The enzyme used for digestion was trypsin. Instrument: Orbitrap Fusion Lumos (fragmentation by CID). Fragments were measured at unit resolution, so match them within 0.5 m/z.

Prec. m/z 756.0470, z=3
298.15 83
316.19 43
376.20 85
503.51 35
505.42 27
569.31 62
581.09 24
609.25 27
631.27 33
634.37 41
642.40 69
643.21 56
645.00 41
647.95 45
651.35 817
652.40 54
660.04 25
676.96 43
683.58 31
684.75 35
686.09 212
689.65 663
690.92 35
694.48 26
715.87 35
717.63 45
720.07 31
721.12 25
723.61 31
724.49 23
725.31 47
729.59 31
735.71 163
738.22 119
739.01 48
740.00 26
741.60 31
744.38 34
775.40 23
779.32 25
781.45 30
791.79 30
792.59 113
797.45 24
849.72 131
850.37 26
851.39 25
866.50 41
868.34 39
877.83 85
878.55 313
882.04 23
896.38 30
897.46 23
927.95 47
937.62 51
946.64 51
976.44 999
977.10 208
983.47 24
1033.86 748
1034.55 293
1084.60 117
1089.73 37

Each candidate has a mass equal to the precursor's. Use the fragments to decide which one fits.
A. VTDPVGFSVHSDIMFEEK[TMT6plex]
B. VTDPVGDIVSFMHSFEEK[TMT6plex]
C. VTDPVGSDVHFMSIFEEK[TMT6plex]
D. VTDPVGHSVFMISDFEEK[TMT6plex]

Candidate B, VTDPVGDIVSFMHSFEEK[TMT6plex].

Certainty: 0.99
Assigned peaks: {"298.15": "b3-H2O", "316.19": "b3", "376.20": "y1", "505.42": "y2", "569.31": "b6", "634.37": "y3", "651.35": "y15+++", "686.09": "y9++", "689.65": "y16+++", "735.71": "y10++", "781.45": "y4", "797.45": "b8", "849.72": "y12++", "877.83": "y13++", "896.38": "b9", "976.44": "y15++", "983.47": "b10", "1033.86": "y16++"}